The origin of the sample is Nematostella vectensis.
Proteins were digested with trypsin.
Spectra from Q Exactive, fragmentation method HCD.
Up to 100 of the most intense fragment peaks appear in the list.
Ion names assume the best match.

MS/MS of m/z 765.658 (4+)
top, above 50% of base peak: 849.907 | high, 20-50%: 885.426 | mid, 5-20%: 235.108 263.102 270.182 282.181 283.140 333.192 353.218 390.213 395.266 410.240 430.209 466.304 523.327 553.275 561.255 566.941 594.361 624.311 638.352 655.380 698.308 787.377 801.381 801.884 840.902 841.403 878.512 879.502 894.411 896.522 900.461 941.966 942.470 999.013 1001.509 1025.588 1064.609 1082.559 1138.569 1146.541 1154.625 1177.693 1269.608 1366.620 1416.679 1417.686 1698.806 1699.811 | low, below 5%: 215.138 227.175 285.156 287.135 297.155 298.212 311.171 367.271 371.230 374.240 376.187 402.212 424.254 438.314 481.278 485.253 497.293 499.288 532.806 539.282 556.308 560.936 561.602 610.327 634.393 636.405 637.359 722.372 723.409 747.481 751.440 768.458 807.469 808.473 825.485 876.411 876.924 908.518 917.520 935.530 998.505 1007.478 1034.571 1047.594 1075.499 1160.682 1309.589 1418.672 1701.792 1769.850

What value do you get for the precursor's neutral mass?
Using (m/z − 1.00728) × 4, the mass is 3058.603 Da.

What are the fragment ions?
215.14 is int. LT; 227.18 is int. LL; 235.11 is int. YA; 270.18 is b3; 282.18 is int. PAL; 283.14 is int. PGQ; 285.16 is int. ANV; 287.14 is int. TAN; 297.16 is int. GAPA; 298.21 is int. ALL; 333.19 is y2; 353.22 is b4-H2O; 371.23 is b4; 390.21 is y3; 395.27 is int. PALL; 424.25 is b5-H2O; 430.21 is int. PGQF; 466.30 is int. PALLA; 539.28 is b6-NH3; 553.28 is y4; 556.31 is b6; 566.94 is y14 3+; 624.31 is y5; 637.36 is b7-H2O; 638.35 is b7-NH3; 655.38 is b7; 698.31 is int. PGQFMH; 751.44 is b8-NH3; 768.46 is b8; 787.38 is y6; 801.38 is y13 2+; 801.88 is y13 2+ isotope; 807.47 is b9-H2O; 825.49 is b9; 840.90 is y14-H2O 2+; 841.40 is y14-NH3 2+; 849.91 is y14 2+; 876.41 is y15-H2O 2+; 878.51 is b10-H2O; 879.50 is b10-NH3; 885.43 is y15 2+; 896.52 is b10; 900.46 is y7; 941.97 is y16 2+; 942.47 is y16 2+ isotope; 998.51 is y17 2+; 999.01 is y17 2+ isotope; 1001.51 is y8; 1047.59 is b12-NH3; 1064.61 is b12; 1082.56 is y19 2+; 1138.57 is y9; 1177.69 is b13; 1269.61 is y10; 1416.68 is y11; 1417.69 is y11 isotope; 1698.81 is y14; 1699.81 is y14 isotope; 1769.85 is y15

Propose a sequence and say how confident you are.
GVLTANVLGAPALLAPGQFMHTLYAYGWK
Conf.: 0.99
Alternatives: none found

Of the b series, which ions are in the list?
b3, b4, b6, b7, b8, b9, b10, b12 and b13.

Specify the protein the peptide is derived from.
Lipoxygenase domain-containing protein (NEMVEDRAFT_v1g202723, A7RVF3), residues 39 to 67; number of other genes with the same peptide: 1.